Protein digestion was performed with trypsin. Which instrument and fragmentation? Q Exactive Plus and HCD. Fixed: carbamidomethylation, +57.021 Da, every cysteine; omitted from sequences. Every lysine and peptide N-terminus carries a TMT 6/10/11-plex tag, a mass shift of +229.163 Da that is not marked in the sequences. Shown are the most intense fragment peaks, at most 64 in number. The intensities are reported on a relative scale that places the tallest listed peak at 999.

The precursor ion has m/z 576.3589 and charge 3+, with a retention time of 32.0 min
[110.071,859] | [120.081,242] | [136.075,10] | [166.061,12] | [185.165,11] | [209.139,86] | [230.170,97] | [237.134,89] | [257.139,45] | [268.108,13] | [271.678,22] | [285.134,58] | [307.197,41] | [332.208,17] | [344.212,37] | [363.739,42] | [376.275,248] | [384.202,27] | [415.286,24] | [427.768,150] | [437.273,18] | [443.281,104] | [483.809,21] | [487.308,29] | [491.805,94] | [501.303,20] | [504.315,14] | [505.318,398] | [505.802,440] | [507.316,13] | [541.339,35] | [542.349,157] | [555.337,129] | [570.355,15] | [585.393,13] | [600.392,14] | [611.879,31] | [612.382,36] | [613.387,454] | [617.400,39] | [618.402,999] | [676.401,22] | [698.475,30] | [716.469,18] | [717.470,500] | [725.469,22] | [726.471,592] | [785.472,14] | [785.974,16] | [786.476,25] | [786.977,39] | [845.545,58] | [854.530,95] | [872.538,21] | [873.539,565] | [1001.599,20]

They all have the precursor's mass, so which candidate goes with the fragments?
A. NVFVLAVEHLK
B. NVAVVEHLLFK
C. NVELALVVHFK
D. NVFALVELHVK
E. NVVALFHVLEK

The peptide is NVVALFHVLEK (E). Series b and y, matched ions: 7 for A, 5 for B, 4 for C, 7 for D and 18 for E.

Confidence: 99%
Labelled peaks:
376.28: y1
505.32: y2
618.40: y3
717.47: y4
854.53: y5
427.77: y5 2+
1001.60: y6
501.30: y6 2+
344.21: b1
443.28: b2
542.35: b3
613.39: b4
726.47: b5
873.54: b6
505.80: b7 2+
555.34: b8 2+
611.88: b9 2+
676.40: b10 2+
487.31: y2-H2O
600.39: y3-H2O
415.29: a2
585.39: a4
698.48: a5
845.55: a6
570.36: p-H2O 3+
209.14: internal-HV-CO
237.13: internal-HV
257.14: internal-FH-CO
285.13: internal-FH
384.20: internal-FHV
110.07: imm. H
120.08: imm. F
230.17: whole tag
612.38: b9 2+ iso1